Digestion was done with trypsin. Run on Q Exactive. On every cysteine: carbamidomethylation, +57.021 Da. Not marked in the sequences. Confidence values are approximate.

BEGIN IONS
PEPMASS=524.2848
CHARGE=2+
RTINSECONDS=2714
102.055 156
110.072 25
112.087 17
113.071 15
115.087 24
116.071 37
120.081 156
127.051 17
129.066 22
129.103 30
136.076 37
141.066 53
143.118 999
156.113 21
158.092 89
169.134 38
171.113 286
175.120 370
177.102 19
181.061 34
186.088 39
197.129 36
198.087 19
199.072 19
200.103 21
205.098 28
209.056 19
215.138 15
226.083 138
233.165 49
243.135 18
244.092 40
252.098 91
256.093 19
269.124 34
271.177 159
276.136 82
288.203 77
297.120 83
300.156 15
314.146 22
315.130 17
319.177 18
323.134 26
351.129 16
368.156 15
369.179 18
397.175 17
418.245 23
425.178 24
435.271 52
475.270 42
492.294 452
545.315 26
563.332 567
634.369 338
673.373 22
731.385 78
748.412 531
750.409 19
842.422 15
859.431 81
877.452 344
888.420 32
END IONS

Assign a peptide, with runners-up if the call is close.
GLENAAGFIR
Confidence in the match: high
Alternatives: -

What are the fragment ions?
E immonium	102.06
R-NH3 immonium	112.09
F immonium	120.08
internal AG	129.07
a2	143.12
y1-NH3	158.09
b2	171.11
y1	175.12
internal GF-CO	177.10
internal NA	186.09
internal AAG	200.10
internal GF	205.10
internal LE-CO	215.14
internal EN-H2O	226.08
internal LE	243.14
internal EN	244.09
y2-NH3	271.18
internal AGF	276.14
y2	288.20
internal ENA-H2O	297.12
b3	300.16
internal NAAG	314.15
internal ENA	315.13
b4-NH3	397.18
y3-NH3	418.25
y3	435.27
y4-NH3	475.27
y4	492.29
y5	563.33
y6	634.37
y7-NH3	731.39
y7	748.41
y8	877.45

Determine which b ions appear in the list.
b2 and b3.